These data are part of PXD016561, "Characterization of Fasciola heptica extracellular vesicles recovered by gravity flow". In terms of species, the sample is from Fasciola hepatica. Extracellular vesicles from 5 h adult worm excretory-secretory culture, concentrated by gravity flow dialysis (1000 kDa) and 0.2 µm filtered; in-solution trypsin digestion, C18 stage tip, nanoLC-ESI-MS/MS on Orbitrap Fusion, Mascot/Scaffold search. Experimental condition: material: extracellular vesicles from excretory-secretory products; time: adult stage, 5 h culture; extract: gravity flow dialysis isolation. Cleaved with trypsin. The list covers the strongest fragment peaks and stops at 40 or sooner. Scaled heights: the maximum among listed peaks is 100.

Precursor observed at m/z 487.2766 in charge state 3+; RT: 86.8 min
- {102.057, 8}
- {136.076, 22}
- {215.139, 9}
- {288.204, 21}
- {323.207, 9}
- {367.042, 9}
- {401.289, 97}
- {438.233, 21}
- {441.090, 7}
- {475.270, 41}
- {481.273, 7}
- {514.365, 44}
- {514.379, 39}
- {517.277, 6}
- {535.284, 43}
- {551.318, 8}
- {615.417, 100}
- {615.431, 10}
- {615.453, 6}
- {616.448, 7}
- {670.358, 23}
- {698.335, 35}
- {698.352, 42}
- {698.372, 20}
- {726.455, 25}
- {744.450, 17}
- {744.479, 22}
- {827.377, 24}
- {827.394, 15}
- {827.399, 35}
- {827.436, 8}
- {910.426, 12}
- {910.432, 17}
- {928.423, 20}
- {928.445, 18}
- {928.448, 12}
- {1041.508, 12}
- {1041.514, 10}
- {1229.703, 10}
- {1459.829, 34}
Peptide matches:
1. ETKPPYETLLLR (99%)
Molecular formula: C67H110N16O20 | Precursor mass error: -0.2 ppm | Intensity explained: 56% | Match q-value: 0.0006 | Species: Fasciola hepatica | Observed mass: 1458.808 Da | Stretches of unproven order: E1-T2, P4-Y6, L11-R12
What each peak is: imm. Y (136.076) | internal-TL (215.139) | y_2 (288.204) | internal-KPP (323.207) | y_3 (401.289) | b_4-H2O (438.233) | p-H2O³⁺ (481.273) | y_4 (514.365) | b_5-H2O (535.284) | y_9²⁺ (551.318) | y_5 (615.417) | b_6-H2O (698.352) | y_6-H2O (726.455) | y_6 (744.450) | b_7-H2O (827.394) | b_8-H2O (928.445) | b_9-H2O (1041.514) | y_10 (1229.703)